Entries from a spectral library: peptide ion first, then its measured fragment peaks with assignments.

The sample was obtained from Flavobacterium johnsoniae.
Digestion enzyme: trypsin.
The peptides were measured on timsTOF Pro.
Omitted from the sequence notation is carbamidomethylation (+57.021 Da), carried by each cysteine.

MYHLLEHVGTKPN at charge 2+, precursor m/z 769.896
230.111	2	y2+
267.114	1	a2+
358.208	2	y3+
414.160	2	b3-H2O+
432.168	12	b3+
459.254	2	y4+
493.282	2	?
506.236	2	?
509.285	1	?
516.285	6	y5+
545.254	6	b4+
547.808	2	?
578.308	1	?
614.327	3	y11-NH3++
617.359	1	?
623.339	4	?
630.348	2	?
647.853	2	?
652.343	1	?
655.326	6	?
655.846	1	?
658.337	4	b5+
660.337	2	?
703.867	1	b12++
765.431	2	?
771.902	2	?
787.381	3	b6+
881.446	9	y8+
925.443	2	?
977.518	1	y9-NH3+
994.532	3	y9+
1024.521	3	?
1107.608	2	y10+
1244.680	17	y11+
1309.676	4	b11+
1407.728	8	y12+
1503.757	2	?
1521.739	2	?
1522.742	4	?
1538.774	100	precursor+
Reliability: very strong

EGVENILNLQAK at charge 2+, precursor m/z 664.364
240.133	6	?
244.092	4	internal EN
286.138	7	b3+
346.209	9	y3+
397.173	7	b4-H2O+
407.230	4	?
415.183	10	b4+
459.293	15	y4+
466.196	5	?
493.199	6	?
511.216	11	b5-H2O+
512.198	19	b5-NH3+
513.278	5	y9-NH3++
529.230	8	b5+
543.237	4	?
556.312	5	y5-NH3+
573.337	60	y5+
584.312	4	?
596.309	4	?
597.291	7	?
607.273	5	?
624.301	39	b6-H2O+
642.303	13	b6+
657.350	5	?
679.368	6	?
686.418	100	y6+
692.360	7	?
696.396	12	?
713.340	5	?
755.396	5	b7+
799.496	29	y7+
913.546	32	y8+
945.446	6	?
967.396	4	?
987.367	12	?
1024.577	5	y9-H2O+
1025.566	7	y9-NH3+
1042.589	28	y9+
1310.706	13	?
1327.727	34	precursor+
Reliability: very strong